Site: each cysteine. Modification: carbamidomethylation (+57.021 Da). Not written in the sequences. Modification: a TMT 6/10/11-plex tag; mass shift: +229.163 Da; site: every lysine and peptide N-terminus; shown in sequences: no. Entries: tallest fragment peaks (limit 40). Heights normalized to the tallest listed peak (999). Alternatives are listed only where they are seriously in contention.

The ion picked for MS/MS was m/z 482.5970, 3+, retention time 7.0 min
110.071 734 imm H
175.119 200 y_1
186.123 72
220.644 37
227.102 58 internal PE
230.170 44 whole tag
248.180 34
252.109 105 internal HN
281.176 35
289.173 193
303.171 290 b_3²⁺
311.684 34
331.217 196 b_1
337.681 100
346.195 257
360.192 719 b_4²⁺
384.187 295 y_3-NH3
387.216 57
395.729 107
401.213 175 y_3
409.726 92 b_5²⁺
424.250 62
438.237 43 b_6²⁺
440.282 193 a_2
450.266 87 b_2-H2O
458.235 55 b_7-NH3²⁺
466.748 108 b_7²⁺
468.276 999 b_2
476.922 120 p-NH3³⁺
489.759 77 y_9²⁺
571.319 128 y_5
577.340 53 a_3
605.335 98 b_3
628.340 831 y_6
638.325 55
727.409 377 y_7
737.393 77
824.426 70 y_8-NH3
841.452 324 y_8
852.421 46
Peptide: THHNVGGLPER (99%)
Modifications: only the fixed ones | Elemental formula: C59[13C]4H101N20[15N]O18 | Explained intensity: 85% | Cleavages seen: 9 of 10 | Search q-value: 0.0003 | Protein match: GMP synthase [glutamine-hydrolyzing] (CTHT_0036600, G0S7K1) | Protein's organism: Chaetomium thermophilum

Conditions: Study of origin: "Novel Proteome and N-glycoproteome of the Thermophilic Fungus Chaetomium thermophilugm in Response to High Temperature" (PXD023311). Sampled organism(s): Thermochaetoides thermophila. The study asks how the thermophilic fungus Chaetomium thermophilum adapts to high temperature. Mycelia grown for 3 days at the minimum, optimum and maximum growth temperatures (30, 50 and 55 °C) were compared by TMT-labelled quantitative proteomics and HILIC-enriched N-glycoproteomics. Sample details: strain: CGMCC 3.17990; material: mycelium; medium: CCM medium; time: 3 days growth; temperature: 30, 50 and 55 °C mixed in one TMT set; fraction: 17. Proteolysis was carried out with trypsin. MS/MS on Q Exactive Plus, fragmentation by HCD.